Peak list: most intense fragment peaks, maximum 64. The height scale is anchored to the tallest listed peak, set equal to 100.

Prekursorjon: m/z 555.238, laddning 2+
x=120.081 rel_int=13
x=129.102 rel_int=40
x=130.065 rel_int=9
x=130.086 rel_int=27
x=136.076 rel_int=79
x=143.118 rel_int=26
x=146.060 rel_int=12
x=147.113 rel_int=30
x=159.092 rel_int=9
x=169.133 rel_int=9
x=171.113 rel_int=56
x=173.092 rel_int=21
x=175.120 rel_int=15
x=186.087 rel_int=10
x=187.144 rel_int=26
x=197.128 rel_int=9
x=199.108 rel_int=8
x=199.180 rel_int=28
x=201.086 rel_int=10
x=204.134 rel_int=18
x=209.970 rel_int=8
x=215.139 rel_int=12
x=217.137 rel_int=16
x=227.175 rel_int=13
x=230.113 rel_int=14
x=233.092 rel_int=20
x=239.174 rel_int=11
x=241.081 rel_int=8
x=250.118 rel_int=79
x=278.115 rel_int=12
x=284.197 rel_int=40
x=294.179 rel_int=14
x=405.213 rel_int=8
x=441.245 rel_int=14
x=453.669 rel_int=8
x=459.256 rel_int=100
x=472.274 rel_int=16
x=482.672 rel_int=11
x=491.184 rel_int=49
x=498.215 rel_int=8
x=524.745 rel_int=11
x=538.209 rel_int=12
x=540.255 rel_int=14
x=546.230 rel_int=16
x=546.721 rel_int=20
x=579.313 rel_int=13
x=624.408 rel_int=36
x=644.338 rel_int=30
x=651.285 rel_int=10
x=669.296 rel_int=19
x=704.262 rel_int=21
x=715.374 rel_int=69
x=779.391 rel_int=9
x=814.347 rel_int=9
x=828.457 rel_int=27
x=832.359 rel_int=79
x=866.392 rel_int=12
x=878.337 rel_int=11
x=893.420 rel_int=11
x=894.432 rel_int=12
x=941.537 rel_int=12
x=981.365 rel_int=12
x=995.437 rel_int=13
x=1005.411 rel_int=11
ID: NYYEQWGK + a sodium ion in place of a proton (+21.982 Da) (site open), probability 0.90
Source protein: Heterogeneous nuclear ribonucleoproteins A2/B1 (HNRNPA2B1, P22626); Residues: 39-46; Precursor neutral mass: 1108.461 Da
Identified fragments: a2+ at 250.118 | imm. Y at 136.076 | y6+ at 832.359 | y1-H2O+ at 129.102 | y1+ at 147.113 | y1-NH3+ at 130.086 | precursor-NH3++ at 546.721 | y5+ at 669.296 | y2+ at 204.134 | precursor-H2O++ at 546.230 | b2+ at 278.115 | y5-H2O+ at 651.285 | imm. W at 159.092 | y6-H2O+ at 814.347 | y7++ at 498.215

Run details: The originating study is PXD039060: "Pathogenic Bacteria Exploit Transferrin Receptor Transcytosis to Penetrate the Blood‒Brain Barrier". The sample derives from Homo sapiens. The study asks how meningitis-causing bacteria (NMEC, GBS and SPN) cross the blood-brain barrier, testing whether bacteria-containing vesicles fuse with transferrin receptor vesicles to allow transcytosis in human brain microvascular endothelial cells. Bacteria-containing vesicles were isolated magnetically from infected cells for proteomic analysis. Recorded for this sample: strain: HBMEC (human brain microvascular endothelial cells). The digesting enzyme was trypsin. Fragmentation: HCD; instrument: Q Exactive HF.